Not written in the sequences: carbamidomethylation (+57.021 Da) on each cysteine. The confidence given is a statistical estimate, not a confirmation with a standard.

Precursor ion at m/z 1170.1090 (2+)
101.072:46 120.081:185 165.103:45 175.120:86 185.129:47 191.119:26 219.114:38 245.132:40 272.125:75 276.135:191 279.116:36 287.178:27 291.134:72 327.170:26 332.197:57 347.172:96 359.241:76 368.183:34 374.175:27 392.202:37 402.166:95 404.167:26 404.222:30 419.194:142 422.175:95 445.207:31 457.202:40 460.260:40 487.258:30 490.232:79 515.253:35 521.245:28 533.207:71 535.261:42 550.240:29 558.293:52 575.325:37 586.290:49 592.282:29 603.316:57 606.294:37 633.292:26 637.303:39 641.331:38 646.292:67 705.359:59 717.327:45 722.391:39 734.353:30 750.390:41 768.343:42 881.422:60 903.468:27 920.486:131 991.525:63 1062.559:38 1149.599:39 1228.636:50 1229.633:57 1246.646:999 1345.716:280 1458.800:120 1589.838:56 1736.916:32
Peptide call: LAFQE(+14.02)FMIVPSAAPTFSEALR
Match confidence: probable, 90%
Modifications: methylation on E5
Molecular formula: C109H167N25O30S
Error: +0.1 ppm
From protein: Enolase (emp-7, Q7RV85)
Protein's organism: Neurospora crassa
Order not shown by the fragments: L1-A2, P14-T15, S17-E18, A19-L20
Peak labels: y12 1246.646, y13 1345.716, int FQ 276.135, F immonium 120.081, int FQE(+14.02) 419.194, y8 920.486, y14 1458.800, int AFQ 347.172, int E(+14.02)FM 422.175, y1 175.120, int AFQE(+14.02) 490.232, y3 359.241, int QE(+14.02) 272.125, int E(+14.02)F 291.134, y9 991.525, b7 881.422, y6-NH3 705.359, y12-NH3 1229.633, b3 332.197, b5 603.316, y15 1589.838, y5-NH3 558.293, y12-H2O 1228.636, b5-NH3 586.290, b2 185.129, Q immonium 101.072, int E(+14.02)FMI 535.261, b6 750.390, b4 460.260, int MI 245.132, y11 1149.599, y6 722.391, int AF 219.114, y10 1062.559, int FMI 392.202, y5 575.325, int FM 279.116, y16 1736.916, y8-NH3 903.468, int E(+14.02)FM-H2O 404.167, int PTFSEA 633.292, int PSAA 327.170, int AF-CO 191.119

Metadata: Taxonomy: Neurospora crassa. Recorded for this sample: strain: FGSC 2489; genotype: wild type; medium: Vogel's salts, pre-grown on 2% sucrose; treatment: cellobiose; dose: 0.5%; time: 2 minute. Proteolysis: trypsin. The experiment used Q Exactive as its mass spectrometer.